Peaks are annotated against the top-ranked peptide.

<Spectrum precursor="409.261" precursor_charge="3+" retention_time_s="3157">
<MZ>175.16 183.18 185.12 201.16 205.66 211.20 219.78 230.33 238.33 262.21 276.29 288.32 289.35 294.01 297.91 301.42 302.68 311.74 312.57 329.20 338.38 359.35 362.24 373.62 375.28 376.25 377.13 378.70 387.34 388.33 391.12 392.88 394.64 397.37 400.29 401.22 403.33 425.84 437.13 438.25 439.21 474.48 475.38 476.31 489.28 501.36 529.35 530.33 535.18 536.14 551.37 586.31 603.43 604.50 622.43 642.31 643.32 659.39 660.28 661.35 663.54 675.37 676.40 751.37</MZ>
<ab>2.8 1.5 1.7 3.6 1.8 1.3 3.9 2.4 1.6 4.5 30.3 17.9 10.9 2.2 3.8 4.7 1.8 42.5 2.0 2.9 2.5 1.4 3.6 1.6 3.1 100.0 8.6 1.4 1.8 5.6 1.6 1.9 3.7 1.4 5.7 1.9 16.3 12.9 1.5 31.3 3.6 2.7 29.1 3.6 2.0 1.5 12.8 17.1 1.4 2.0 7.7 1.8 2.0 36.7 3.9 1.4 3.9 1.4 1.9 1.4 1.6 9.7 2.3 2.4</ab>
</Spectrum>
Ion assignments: [(376.25, "y1"), (475.38, "y2"), (604.50, "y3"), (675.37, "y4"), (338.38, "y4++"), (438.25, "b2"), (219.78, "b2++"), (551.37, "b3"), (276.29, "b3++"), (622.43, "b4"), (311.74, "b4++"), (751.37, "b5"), (425.84, "b6++"), (403.33, "prec-H2O+++"), (377.13, "y1 13C"), (439.21, "b2 13C"), (476.31, "y2 13C"), (676.40, "y4 13C")]
Putative IDs:
- (+229.16)-AHLAEVK(+229.16) (very high)
PTMs: a TMT 6/10/11-plex tag on the N-terminus and a TMT 6/10/11-plex tag on K7 | Elemental formula: C50[13C]8H98N12[15N]2O14 | Calculated mass: 1224.7596 Da | Bonds covered: 5 of 6 | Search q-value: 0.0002 | Neutral mass: 1224.761 Da | Order not shown by the fragments: A1-H2

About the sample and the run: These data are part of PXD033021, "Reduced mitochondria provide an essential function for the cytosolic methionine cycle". Biological source: Paratrimastix pyriformis. Experimental condition: material: cells; tmt channels: differential centrifugation subcellular fractions (LOPIT). The proteins were cleaved with trypsin. Run on Orbitrap Fusion, fragmented with CID. Fragment m/z values are accurate only to about 0.5.